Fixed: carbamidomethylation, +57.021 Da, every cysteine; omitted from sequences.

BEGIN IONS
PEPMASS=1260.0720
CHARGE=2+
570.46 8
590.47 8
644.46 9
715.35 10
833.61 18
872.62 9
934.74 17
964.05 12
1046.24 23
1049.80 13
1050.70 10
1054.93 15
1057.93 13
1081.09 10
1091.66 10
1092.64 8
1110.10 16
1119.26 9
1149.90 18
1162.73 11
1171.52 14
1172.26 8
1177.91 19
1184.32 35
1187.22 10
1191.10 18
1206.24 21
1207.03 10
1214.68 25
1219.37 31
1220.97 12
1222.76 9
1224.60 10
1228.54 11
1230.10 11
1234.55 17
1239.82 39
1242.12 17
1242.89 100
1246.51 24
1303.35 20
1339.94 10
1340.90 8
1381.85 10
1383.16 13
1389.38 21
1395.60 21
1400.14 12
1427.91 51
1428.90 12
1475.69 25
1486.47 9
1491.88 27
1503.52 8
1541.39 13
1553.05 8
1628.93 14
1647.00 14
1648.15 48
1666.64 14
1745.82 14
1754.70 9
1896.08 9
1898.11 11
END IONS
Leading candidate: DALTTEQLGYSYQDTGDAWASAR [90%]
PTMs: none
Elemental formula: C108H159N29O41
Monoisotopic mass: 2518.1248 Da
Mass error: +1.8 ppm
Matched intensity: 20%
Bond coverage: 7 of 22
Protein: Tyrosinase copper-binding domain-containing protein (SELMODRAFT_185154, D8T3T5)
Precursor neutral mass: 2518.129 Da
Order not fixed by the main ion series: D1-L8, G9-Y10, S11-Y12, G16-A18, W19-R23
Matched peaks:
  590.47 y5
  833.61 y8
  872.62 b8
  934.74 y9
  1049.80 y10
  1050.70 y10+i
  1162.73 b11-NH3
  1177.91 y11
  1427.91 y13
  1428.90 y13+i
  1648.15 y15

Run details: Taxonomy: Selaginella moellendorffii. The sample: run type: fraction series; material: green tissue; extract: native protein extract, size exclusion chromatography; fraction: SEC fraction 30. Protease used: trypsin. The experiment used Orbitrap Fusion Lumos as its mass spectrometer. MS2 resolution: low (0.5 m/z tolerance).